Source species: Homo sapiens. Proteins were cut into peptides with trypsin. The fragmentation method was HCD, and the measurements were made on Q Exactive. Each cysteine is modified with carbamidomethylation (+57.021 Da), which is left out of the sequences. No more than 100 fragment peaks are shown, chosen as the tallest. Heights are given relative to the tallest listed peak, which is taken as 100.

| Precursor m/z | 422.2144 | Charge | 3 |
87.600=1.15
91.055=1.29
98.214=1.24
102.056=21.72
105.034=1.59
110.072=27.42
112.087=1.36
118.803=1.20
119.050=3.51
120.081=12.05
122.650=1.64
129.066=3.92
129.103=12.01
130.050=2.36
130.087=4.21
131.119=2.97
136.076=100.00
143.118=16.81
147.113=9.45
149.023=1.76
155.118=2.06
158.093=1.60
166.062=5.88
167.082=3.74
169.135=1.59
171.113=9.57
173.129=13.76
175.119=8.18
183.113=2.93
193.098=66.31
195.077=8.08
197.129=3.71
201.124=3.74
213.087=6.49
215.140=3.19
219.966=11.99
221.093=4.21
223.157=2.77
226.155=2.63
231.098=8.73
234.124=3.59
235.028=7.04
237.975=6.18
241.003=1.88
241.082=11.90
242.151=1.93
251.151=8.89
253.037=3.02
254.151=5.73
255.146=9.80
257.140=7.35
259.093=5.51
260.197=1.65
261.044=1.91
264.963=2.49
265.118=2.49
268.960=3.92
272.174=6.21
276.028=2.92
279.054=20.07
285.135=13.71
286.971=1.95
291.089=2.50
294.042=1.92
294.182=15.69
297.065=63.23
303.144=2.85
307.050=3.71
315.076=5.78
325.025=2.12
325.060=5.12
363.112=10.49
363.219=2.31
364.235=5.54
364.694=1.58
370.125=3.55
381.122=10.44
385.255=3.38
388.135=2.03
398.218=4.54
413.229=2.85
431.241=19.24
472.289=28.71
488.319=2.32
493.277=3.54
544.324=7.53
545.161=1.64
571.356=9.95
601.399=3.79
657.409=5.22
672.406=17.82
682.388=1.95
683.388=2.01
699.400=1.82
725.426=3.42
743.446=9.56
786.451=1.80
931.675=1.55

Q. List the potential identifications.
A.
#1 GYEEEIIHFK | very strong, 99%

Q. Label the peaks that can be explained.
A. 102.056 is immonium E, 110.072 is immonium H, 120.081 is immonium F, 129.103 is y1-H2O, 130.087 is y1-NH3, 136.076 is immonium Y, 147.113 is y1, 193.098 is a2, 221.093 is b2, 294.182 is y2, 364.235 is internal IIH, 370.125 is internal EEE-H2O, 388.135 is internal EEE, 398.218 is internal IHF, 413.229 is y3-H2O, 431.241 is y3, 493.277 is internal EIIH, 544.324 is y4, 657.409 is y5, 786.451 is y6